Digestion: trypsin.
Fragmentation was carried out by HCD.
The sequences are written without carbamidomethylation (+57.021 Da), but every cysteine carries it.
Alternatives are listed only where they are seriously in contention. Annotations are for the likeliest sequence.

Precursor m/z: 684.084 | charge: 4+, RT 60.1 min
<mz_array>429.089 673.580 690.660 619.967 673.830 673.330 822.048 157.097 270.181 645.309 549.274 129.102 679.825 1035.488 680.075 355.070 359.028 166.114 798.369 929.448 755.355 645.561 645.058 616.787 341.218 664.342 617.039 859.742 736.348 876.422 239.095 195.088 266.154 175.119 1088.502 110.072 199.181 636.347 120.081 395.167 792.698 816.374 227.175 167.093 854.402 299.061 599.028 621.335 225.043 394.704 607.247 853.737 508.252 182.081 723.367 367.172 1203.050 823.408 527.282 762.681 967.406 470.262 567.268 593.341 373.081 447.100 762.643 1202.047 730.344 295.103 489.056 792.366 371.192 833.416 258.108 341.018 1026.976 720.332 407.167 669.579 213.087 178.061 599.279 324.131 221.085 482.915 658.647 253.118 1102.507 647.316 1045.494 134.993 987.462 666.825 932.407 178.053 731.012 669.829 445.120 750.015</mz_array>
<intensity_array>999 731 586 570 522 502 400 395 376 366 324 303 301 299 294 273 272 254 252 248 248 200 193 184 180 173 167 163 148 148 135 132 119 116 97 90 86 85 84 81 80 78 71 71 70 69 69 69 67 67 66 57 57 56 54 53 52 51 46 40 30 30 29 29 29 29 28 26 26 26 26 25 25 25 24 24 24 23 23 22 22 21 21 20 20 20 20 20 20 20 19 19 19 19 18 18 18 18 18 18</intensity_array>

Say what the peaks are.
175.119: y1+; 166.114: y2++; 266.154: y4++; 394.704: y6++; 666.825: y10++; 723.367: y11++; 823.408: y13++; 549.274: y13+++; 929.448: y15++; 619.967: y15+++; 1035.488: y17++; 690.660: y17+++; 736.348: y18+++; 755.355: y19+++; 798.369: y20+++; 599.028: y20++++; 822.048: y21+++; 616.787: y21++++; 859.742: y22+++; 645.058: y22++++; 157.097: b1+; 270.181: b2+; 341.218: b3+; 470.262: b4+; 527.282: b5+; 664.342: b6+; 876.422: b8+; 1088.502: b10+; 1202.047: b21++; 853.737: b22+++; 1026.976: y17-NH3++; 129.102: a1+; 636.347: a6+; 679.825: precursor-NH3++++; 167.093: int(GH-CO); 195.088: int(GH); 213.087: int(PD); 258.108: int(EQ); 324.131: int(EGH); 371.192: int(ELQ); 395.167: int(AEGH); 407.167: int(GHPD); 110.072: H immonium; 599.279: y20++++ isotope; 617.039: y21++++ isotope; 645.309: y22++++ isotope; 645.561: y22++++ 2nd isotope; 680.075: precursor-NH3++++ isotope

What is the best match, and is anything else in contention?
(carb)-LLAEGHPDPDAELQRMEQEAERR
Certainty: 99%
Next best: n/a